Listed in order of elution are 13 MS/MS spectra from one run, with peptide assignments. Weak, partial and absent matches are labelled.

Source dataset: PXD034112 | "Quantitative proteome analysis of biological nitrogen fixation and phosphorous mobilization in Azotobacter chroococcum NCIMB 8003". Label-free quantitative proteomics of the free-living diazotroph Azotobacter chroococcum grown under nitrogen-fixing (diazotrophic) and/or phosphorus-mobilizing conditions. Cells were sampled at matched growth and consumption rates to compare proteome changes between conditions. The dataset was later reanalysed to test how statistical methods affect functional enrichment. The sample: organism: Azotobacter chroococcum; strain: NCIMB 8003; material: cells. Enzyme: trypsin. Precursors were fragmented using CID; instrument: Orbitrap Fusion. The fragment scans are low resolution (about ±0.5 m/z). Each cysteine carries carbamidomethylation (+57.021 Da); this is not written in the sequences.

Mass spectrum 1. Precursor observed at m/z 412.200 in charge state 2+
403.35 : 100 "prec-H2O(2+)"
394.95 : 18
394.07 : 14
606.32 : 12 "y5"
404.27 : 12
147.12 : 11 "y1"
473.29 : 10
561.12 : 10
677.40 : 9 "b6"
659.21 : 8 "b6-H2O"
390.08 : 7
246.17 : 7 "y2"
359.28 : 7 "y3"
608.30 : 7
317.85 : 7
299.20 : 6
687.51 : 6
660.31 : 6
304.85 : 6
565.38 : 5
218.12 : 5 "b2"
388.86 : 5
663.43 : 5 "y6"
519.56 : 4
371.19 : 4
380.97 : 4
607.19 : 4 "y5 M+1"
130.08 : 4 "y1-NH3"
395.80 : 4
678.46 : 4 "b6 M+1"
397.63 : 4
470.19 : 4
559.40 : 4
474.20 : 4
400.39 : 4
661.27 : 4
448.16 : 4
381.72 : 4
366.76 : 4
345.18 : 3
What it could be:
1. CGSCLVK - secure, 99%
Observed mass: 822.385 Da

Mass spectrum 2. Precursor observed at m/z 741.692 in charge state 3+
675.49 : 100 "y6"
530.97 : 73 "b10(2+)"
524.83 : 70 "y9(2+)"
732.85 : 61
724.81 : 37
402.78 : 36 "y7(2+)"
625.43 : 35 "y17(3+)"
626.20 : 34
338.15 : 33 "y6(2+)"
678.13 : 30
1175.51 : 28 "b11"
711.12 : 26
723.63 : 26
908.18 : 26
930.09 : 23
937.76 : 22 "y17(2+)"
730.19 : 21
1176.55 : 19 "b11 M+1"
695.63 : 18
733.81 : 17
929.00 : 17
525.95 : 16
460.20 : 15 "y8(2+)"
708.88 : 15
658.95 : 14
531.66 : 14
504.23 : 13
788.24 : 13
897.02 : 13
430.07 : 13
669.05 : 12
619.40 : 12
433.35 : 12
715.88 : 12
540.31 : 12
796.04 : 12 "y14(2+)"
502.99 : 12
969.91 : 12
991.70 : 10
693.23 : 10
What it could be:
1. GYEPADARLSDEDESRSIGR - probable, 90%
Observed mass: 2222.054 Da

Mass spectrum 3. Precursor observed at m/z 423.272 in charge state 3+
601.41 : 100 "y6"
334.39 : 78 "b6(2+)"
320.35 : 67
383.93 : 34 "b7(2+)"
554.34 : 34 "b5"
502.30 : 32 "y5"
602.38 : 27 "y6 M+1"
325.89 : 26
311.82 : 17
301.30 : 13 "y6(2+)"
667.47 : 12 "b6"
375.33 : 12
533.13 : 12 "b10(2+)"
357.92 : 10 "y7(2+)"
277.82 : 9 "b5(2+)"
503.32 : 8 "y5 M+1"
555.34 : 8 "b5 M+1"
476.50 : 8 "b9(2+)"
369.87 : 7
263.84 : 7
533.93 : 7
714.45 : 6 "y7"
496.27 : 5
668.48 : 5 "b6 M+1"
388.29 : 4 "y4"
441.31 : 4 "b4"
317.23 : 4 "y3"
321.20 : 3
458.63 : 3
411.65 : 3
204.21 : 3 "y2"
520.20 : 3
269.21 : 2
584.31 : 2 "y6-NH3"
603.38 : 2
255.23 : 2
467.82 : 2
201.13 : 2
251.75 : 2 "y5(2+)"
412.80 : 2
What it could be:
1. GRLNLLVNALGK - secure, 99%
Observed mass: 1266.794 Da

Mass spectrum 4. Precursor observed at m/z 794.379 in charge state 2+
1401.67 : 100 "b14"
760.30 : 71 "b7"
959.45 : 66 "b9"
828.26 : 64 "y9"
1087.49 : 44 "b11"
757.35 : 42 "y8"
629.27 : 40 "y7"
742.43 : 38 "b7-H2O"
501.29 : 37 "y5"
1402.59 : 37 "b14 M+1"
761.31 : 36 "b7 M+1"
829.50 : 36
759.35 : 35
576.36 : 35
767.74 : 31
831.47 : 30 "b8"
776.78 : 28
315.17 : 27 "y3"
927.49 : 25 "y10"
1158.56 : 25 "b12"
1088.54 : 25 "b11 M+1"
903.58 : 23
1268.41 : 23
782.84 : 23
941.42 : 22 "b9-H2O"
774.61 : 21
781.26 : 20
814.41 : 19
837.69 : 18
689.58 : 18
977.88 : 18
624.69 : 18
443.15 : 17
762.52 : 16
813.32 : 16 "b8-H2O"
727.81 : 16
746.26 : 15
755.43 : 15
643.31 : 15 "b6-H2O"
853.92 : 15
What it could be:
1. ATFPDEVAQGAADQPA - secure, 99%
Observed mass: 1586.743 Da

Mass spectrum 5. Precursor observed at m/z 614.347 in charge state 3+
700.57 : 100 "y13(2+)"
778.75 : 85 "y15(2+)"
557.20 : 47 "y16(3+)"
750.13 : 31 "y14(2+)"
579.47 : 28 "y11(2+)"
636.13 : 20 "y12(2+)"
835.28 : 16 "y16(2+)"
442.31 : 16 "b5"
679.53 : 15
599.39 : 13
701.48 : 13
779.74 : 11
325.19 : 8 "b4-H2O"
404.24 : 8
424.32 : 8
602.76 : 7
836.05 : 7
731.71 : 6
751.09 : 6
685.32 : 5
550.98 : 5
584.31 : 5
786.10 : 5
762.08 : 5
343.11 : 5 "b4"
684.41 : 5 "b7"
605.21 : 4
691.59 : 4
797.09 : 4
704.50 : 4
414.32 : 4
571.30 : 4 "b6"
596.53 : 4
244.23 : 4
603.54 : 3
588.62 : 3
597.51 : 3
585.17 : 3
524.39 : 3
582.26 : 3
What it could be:
1. GDLGVEIGDAELVGIQKK - probable, 90%
Observed mass: 1840.019 Da

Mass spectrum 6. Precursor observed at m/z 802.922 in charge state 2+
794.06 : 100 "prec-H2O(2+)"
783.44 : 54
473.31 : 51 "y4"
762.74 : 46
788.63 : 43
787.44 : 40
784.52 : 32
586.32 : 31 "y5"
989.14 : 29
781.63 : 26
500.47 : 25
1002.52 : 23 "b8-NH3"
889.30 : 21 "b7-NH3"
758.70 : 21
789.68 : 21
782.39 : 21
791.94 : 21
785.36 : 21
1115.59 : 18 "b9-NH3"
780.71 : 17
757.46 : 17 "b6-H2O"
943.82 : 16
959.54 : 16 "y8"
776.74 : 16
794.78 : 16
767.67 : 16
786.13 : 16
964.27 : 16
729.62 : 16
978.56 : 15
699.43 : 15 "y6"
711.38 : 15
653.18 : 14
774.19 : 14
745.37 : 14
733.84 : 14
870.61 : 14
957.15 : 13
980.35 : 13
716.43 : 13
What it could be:
1. QM[Oxidation]LEQEMLIGQLR - favoured, 80%
2. QMLEQEM[Oxidation]LIGQLR - outside chance, 5%
Observed mass: 1603.829 Da

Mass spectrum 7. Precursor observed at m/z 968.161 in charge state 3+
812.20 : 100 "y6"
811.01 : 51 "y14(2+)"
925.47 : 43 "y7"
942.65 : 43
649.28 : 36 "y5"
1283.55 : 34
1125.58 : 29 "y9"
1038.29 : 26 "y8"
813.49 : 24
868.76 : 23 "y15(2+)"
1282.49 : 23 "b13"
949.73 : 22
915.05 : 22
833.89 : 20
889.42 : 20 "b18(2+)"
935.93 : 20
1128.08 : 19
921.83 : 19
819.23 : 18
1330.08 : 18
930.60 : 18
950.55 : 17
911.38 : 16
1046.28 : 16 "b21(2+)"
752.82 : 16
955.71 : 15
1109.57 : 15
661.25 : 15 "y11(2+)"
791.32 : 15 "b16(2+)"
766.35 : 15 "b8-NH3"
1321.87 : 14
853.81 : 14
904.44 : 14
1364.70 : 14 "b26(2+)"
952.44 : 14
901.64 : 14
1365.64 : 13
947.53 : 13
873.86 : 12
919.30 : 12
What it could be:
1. SQADAGRPTVIADPDSPVSLIYQQM[Oxidation]AR - probable, 90%
Observed mass: 2901.461 Da

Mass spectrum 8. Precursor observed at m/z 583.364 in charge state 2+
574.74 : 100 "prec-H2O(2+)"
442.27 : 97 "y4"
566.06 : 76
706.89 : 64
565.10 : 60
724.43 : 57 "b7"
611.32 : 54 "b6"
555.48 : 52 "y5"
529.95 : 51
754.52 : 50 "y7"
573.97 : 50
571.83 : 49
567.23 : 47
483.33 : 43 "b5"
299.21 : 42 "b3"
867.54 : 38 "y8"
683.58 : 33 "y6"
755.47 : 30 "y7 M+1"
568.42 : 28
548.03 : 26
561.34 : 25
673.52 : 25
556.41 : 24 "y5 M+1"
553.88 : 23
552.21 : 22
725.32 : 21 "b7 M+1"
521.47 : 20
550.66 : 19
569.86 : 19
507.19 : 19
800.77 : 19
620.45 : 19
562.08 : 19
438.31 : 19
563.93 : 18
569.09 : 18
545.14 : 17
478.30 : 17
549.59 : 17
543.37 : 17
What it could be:
1. NALLAQIPLGR - secure, 99%
Observed mass: 1164.713 Da

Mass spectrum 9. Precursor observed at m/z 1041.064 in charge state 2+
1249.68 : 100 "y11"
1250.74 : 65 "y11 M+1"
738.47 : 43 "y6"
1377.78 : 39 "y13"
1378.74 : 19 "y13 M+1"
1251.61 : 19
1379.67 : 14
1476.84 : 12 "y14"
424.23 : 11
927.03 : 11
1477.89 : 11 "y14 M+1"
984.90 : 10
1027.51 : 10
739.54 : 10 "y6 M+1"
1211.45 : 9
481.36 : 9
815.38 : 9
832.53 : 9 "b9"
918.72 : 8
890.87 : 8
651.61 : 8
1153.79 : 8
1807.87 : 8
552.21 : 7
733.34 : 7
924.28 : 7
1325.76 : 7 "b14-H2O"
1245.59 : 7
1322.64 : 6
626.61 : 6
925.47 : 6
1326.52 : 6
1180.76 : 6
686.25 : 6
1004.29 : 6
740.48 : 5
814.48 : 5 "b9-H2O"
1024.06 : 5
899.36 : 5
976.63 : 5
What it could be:
1. VYSLAAVGAPPMSVPHLDTR - probable, 90%
Observed mass: 2080.113 Da

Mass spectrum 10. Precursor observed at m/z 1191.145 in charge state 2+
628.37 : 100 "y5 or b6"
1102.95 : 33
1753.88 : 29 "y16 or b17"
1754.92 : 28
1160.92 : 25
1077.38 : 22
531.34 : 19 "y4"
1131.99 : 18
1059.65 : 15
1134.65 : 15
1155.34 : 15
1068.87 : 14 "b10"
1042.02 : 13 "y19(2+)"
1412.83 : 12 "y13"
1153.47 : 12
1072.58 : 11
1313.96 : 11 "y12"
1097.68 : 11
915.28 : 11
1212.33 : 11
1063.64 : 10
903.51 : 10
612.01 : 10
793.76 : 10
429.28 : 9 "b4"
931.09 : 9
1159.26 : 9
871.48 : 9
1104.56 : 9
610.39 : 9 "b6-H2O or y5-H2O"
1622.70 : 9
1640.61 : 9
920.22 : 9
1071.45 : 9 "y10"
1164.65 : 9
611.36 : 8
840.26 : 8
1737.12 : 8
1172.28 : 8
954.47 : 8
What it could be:
1. VAEEAKLDLVEISADAVPPVCR - probable, 90%
Observed mass: 2380.275 Da

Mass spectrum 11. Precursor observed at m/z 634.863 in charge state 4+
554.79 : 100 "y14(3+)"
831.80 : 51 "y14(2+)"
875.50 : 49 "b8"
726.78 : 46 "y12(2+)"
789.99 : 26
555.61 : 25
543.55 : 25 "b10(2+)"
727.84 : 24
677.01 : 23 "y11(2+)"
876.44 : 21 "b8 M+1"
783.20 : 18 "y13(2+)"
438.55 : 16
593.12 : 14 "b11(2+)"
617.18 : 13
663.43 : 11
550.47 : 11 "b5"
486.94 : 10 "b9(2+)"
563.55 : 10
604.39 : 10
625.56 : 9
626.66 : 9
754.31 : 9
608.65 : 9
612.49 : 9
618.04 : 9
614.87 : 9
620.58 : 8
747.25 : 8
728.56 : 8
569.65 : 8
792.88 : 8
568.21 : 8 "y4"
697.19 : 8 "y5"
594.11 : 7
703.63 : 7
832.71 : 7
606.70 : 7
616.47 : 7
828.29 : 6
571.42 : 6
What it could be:
1. KPPQVPDIPIVSPTRDVEVFRF - probable, 90%
Observed mass: 2535.423 Da

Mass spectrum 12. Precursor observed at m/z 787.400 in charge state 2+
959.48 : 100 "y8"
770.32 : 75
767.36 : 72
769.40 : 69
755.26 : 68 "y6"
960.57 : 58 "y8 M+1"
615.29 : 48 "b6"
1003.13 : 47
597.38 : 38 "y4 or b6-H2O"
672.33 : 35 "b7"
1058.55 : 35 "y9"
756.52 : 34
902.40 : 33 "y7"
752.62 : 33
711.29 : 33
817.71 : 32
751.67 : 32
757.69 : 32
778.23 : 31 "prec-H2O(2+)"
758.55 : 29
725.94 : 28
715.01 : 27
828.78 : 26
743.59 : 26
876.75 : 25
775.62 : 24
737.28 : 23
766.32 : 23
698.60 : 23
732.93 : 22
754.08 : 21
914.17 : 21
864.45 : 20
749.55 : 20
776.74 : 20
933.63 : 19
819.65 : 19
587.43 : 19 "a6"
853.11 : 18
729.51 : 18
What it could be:
1. DSVTLVGFGTFM[Oxidation]QR - secure, 99%
Observed mass: 1572.785 Da

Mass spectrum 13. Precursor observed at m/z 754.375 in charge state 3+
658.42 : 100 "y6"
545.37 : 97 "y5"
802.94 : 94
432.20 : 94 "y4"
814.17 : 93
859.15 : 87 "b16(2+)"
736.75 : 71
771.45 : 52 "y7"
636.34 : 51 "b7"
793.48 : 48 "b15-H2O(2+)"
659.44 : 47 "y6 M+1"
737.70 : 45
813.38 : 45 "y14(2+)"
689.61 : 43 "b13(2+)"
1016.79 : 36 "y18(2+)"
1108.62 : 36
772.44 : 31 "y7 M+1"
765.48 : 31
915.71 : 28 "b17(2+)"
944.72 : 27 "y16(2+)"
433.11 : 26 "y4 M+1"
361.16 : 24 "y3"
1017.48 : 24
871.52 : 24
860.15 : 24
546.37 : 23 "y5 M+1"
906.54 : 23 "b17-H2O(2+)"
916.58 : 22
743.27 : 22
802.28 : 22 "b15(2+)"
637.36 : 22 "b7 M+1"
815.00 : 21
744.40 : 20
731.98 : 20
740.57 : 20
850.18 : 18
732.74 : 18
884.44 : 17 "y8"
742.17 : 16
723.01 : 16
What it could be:
1. TGAGSFDPHNDDYLILLAEGR - probable, 90%
Observed mass: 2260.103 Da